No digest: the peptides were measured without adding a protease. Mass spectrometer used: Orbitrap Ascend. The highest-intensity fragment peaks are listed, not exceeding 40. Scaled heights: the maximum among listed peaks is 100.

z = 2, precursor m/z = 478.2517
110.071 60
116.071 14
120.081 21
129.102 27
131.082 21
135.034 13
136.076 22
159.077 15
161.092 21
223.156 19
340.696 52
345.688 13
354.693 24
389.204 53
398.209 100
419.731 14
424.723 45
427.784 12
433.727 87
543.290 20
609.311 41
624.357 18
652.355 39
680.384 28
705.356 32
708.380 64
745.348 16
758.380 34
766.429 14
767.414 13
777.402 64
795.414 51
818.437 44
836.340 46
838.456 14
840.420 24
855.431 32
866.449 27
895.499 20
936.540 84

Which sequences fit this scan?
  HIRDSVSAA (confidence 99%)

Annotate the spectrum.
- y2, 161.09
- y7, 705.36
- y8, 818.44
- b5, 609.31
- b6, 708.38
- b6++, 354.69
- b7, 795.41
- b7++, 398.21
- b8, 866.45
- b8++, 433.73
- b6-H2O++, 345.69
- b7-H2O, 777.40
- b7-H2O++, 389.20
- b8-H2O++, 424.72
- a2, 223.16
- a6, 680.38
- a7, 767.41
- a8, 838.46
- SA-CO internal, 131.08
- SA internal, 159.08
- H immonium, 110.07

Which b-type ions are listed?
b5, b6, b7 and b8.

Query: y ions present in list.
y2, y7 and y8.